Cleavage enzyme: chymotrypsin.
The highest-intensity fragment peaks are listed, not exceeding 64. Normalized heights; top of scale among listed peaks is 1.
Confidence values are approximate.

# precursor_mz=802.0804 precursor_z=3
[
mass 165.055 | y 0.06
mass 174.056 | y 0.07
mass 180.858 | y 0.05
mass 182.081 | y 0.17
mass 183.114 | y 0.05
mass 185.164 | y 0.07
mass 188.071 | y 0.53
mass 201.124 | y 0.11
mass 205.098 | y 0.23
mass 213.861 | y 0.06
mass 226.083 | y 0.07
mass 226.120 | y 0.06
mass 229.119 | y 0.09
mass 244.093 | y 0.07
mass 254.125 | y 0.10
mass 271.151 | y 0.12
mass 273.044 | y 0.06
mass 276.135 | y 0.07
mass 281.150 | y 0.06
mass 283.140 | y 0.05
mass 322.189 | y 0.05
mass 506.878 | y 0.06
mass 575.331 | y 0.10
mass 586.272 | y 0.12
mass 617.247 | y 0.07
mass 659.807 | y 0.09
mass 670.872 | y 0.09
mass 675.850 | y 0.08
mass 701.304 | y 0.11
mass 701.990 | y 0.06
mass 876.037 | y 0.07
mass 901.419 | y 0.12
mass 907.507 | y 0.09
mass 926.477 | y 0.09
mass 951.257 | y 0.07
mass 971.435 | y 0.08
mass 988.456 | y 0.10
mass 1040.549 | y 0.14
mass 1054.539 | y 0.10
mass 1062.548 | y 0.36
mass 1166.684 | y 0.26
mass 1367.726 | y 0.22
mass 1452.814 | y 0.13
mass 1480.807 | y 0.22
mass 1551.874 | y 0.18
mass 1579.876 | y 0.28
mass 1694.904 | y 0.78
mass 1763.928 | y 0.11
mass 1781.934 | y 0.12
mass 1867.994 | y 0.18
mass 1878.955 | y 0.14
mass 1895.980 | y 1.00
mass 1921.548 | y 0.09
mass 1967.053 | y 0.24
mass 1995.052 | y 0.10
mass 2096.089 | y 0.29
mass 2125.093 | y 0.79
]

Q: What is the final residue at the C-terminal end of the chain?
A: Tyrosine (Y)

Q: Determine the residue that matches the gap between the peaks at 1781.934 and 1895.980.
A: Peak-to-peak difference 114.046; matches asparagine (N), residue mass 114.043.

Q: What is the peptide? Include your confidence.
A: NRPTSVRIPQW(diox)IVDSNVEVY
Match confidence: probable

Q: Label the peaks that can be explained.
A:
y1+	182.08
int VE-CO	201.12
int PQ	226.12
int VE	229.12
b2-NH3+	254.13
b2+	271.15
y2+	281.15
b10++	575.33
b11-NH3++	675.85
b8-NH3+	907.51
b18++	1062.55
b11+	1367.73
a12+	1452.81
b12+	1480.81
a13+	1551.87
b13+	1579.88
b14+	1694.90
b15-H2O+	1763.93
b15+	1781.93
a16+	1867.99
b16-NH3+	1878.96
b16+	1895.98
a17+	1967.05
b17+	1995.05

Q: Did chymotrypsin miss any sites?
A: Count: 0.

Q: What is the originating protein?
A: Vitellogenin-6 (vit-6, P18948), residues 1025 to 1044.

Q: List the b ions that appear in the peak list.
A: b2, b10, b11, b12, b13, b14, b15, b16, b17 and b18.

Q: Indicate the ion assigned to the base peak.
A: The ion at m/z 1895.980 is b16+, corresponding to the first 16 residues (NRPTSVRIPQWIVDSN), charge 1+.